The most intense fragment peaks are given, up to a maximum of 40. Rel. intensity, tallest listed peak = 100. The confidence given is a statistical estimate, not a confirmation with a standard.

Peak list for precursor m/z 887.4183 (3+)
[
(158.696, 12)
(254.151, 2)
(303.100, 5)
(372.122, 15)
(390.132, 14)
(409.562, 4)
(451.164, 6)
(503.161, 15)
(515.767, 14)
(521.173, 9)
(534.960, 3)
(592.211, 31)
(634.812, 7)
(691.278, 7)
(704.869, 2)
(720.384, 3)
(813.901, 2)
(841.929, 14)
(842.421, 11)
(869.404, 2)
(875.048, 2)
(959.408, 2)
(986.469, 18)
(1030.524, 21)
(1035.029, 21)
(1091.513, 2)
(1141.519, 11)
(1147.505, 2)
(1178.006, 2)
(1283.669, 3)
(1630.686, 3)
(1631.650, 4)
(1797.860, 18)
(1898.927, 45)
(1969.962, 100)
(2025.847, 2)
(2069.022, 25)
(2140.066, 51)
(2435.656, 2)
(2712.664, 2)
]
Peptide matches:
#1 [+42.0106]-MESMAVATDGGERPGVPAGSGLSASQR	good, 90%
Elemental formula: C107H178N34O41S2; Calculated mass: 2659.2330 Da; Share of listed intensity explained: 80%; Organism: Homo sapiens; Residues whose order the peaks leave open: M1-E2, G10-E12, P14-V16, P17-R27
Peak identities: internal-PGV at 254.151; b2 at 303.100; b3-H2O at 372.122; b3 at 390.132; b4-H2O at 503.161; y11²⁺ at 515.767; b4 at 521.173; b5 at 592.211; b6 at 691.278; y15²⁺ at 720.384; y18²⁺ at 841.929; y11 at 1030.524; y22²⁺ at 1035.029; y14 at 1283.669; y19 at 1797.860; y20 at 1898.927; y21 at 1969.962; y22 at 2069.022; y23 at 2140.066

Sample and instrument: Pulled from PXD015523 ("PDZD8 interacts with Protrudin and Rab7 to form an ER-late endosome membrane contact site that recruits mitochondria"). Species sampled: Homo sapiens. Recorded for this sample: strain: HCT116; material: cells; treatment: DSP crosslinking; extract: immunoprecipitation, on-bead tryptic digest. Proteins were proteolysed with trypsin. Acquisition instrument: Q Exactive Plus. Charge deconvolution was applied to those fragments whose charge was readable.